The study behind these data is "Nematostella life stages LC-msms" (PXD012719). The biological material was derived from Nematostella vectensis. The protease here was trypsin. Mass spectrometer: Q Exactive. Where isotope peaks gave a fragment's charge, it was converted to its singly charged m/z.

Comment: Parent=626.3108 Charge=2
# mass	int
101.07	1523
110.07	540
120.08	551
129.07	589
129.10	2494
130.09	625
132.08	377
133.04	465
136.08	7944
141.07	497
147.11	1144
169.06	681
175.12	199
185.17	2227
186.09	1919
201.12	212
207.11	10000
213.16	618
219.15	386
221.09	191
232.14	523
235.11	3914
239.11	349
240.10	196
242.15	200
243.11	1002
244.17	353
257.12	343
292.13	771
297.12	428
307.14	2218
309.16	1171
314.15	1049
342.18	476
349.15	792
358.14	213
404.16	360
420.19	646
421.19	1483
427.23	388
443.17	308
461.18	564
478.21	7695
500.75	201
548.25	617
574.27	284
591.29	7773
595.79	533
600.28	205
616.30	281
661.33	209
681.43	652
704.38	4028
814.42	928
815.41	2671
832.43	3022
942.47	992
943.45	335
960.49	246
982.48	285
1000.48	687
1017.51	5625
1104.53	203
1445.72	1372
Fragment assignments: 101.07: Imm-Q | 129.10: y1-H2O | 130.09: y1-NH3 | 133.04: Imm-C(cam) | 136.08: Imm-Y | 147.11: y1 | 186.09: int. GQ | 207.11: a2 | 221.09: int. YG | 235.11: b2 | 242.15: int. QI | 257.12: int. QQ | 292.13: b3 | 307.14: y2 | 314.15: int. GQQ | 349.15: int. YGQ | 404.16: y3-NH3 | 420.19: b4 | 421.19: y3 | 427.23: int. GQQI | 461.18: y4-NH3 | 478.21: y4 | 500.75: y9-NH3++ | 548.25: b5 | 574.27: y5-NH3 | 591.29: y5 | 661.33: b6 | 704.38: y6 | 815.41: y7-NH3 | 832.43: y7 | 960.49: y8 | 1000.48: y9-NH3 | 1017.51: y9
Call: AYGQQILGNC[Carbamidomethyl]K, firm
PTMs: carbamidomethylation on C10; Chemical formula: C53H86N16O17S; Error: -0.6 ppm; Bond coverage: 9 of 10; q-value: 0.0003; From protein: Serine hydroxymethyltransferase (NEMVEDRAFT_v1g129467, A7SS63); Protein's organism: Nematostella vectensis; Residues whose order the peaks leave open: A1-Y2